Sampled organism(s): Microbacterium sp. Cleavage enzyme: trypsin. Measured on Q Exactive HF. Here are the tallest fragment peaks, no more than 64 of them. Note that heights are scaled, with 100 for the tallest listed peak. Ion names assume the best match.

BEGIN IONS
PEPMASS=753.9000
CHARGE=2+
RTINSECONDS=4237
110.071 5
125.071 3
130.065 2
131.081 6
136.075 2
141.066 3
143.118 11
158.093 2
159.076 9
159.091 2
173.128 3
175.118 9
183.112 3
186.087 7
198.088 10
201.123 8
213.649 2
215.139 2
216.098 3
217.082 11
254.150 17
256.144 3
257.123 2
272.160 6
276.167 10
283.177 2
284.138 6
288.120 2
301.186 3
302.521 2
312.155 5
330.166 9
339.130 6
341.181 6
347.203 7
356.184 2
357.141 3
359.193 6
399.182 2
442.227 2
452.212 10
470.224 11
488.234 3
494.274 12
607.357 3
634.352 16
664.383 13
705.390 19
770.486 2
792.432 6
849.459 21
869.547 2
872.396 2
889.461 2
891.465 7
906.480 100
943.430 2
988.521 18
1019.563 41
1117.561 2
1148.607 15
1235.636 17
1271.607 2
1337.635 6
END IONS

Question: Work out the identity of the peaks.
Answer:
906.480,y9
1019.563,y10
849.459,y8
254.150,b3-18
1235.636,y12
1148.607,y11
664.383,y6
494.274,y4
217.082,internal SE
470.224,b5-18
276.167,y2
175.118,y1
159.076,b2
330.166,internal LSE
201.123,internal SL
186.087,internal GQ
347.203,y3
359.193,b4
131.081,a2
341.181,b4-18
272.160,b3
792.432,y7
312.155,internal LSE-18
173.128,internal SL-28
183.112,internal SL-18
488.234,b5
141.066,b2-18
607.357,y5
158.093,y1-17
889.461,y9-17

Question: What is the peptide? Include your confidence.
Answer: ASLSEIGGQGIFATR
Confidence: 0.99
Other candidates: none
Probably mixed in: GTGIANAISHGYEPWAGSITTR (3+, m/z 753.71): b3 216.098, y6 634.352, y7 705.390, y8 891.465, y9 988.521, y10 1117.561, b13 1271.607